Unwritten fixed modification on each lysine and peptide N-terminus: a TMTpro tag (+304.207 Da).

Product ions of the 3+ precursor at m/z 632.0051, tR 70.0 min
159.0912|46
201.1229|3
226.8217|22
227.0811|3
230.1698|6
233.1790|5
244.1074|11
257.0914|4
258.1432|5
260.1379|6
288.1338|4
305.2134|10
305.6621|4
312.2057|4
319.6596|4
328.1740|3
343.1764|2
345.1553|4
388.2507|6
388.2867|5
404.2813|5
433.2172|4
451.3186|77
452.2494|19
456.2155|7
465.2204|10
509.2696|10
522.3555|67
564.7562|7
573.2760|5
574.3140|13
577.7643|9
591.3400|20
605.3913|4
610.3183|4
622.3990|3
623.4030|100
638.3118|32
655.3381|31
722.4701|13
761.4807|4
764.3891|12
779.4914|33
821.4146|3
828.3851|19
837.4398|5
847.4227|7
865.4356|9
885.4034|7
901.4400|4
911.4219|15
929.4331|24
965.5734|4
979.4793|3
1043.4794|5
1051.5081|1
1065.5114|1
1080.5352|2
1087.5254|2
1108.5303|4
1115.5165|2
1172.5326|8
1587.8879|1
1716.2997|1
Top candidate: M(ox)GEW(kyn)TWGVTAK
Confidence: 0.90
Modifications: oxidation on M1 and oxidation to kynurenine on W4 | Precursor mass error: -0.9 ppm | Matched intensity: 74% | Backbone bonds with an ion: 10 of 10 | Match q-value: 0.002 | Precursor neutral mass: 1892.993 Da | Residues the ladder does not order: none
What each peak is: y1 (451.3186) | y2 (522.3555) | y3 (623.4030) | y3(2+) (312.2057) | y4 (722.4701) | y5 (779.4914) | y6 (965.5734) | b1 (452.2494) | b2 (509.2696) | b3 (638.3118) | b4 (828.3851) | b5 (929.4331) | b6 (1115.5165) | b7 (1172.5326) | y3-H2O (605.3913) | y5-H2O (761.4807) | b3-CH4SO (574.3140) | b4-CH4SO (764.3891) | b5-CH4SO (865.4356) | b5-H2O (911.4219) | b6-CH4SO (1051.5081) | b7-CH4SO (1108.5303) | a3 (610.3183) | a5 (901.4400) | int(VT) (201.1229) | int(WG) (244.1074) | int(GVT) (258.1432) | int(TW-CO) (260.1379) | int(TW) (288.1338) | int(WGV) (343.1764) | int(TWG) (345.1553) | imm W (159.0912) | cleaved tag (305.2134)

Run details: Digest: trypsin. Acquisition was done on Orbitrap Fusion Lumos.